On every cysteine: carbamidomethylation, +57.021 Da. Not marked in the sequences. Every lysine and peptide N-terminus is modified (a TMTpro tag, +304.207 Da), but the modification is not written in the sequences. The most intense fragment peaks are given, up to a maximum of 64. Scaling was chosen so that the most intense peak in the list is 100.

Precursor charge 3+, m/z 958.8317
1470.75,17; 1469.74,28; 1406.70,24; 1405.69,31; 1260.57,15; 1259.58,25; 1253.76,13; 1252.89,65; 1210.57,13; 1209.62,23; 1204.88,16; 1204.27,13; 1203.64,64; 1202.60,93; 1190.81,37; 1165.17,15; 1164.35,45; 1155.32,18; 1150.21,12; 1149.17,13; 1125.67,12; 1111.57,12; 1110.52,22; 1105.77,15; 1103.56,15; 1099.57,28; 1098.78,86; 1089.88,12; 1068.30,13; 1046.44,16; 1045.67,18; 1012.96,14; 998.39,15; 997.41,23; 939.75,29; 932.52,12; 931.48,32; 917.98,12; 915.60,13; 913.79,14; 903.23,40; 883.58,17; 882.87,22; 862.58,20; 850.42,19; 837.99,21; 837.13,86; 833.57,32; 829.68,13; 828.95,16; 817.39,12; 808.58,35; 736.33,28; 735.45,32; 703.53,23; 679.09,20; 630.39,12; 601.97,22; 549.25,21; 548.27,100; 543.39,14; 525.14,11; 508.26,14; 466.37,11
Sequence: GYYEQTGVGPLPVVLFNGMPFER
Reliability: 0.99
Modified residues: only the fixed ones
Calculated monoisotopic mass: 2873.4747 Da
Backbone bonds with an ion: 13 of 22
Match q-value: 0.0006
Taxon: Homo sapiens
Precursor neutral mass: 2873.473 Da
Marked peaks: 548.27 (y4), 736.33 (y6), 850.42 (y7), 997.41 (y8), 1110.52 (y9), 1209.62 (y10), 1405.69 (y12), 703.53 (y12 2+), 808.58 (y14 2+), 837.13 (y15 2+), 525.14 (b2), 817.39 (b4), 1103.56 (b7), 1202.60 (b8), 1259.58 (b9), 1469.74 (b11), 735.45 (b11 2+), 833.57 (b13 2+), 882.87 (b14 2+), 939.75 (b15 2+), 1012.96 (b16 2+), 1098.78 (b18 2+), 1164.35 (b19 2+), 1155.32 (b19-H2O 2+), 549.25 (y4 iso1), 998.39 (y8 iso1), 1111.57 (y9 iso1), 1203.64 (b8 iso1), 1210.57 (y10 iso1), 1260.57 (b9 iso1), 1406.70 (y12 iso1), 1470.75 (b11 iso1)

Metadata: The sample was taken from Homo sapiens. The sample: material: retina (macular punch inferior to fovea); mixed in multiplex: post-mortem interval 12 h and 18 h, 7 donors; fraction: high pH fraction 31% acetonitrile. Enzyme used for proteolysis: trypsin. Precursors were fragmented using CID; instrument: Orbitrap Eclipse. Fragment m/z values are accurate only to about 0.5.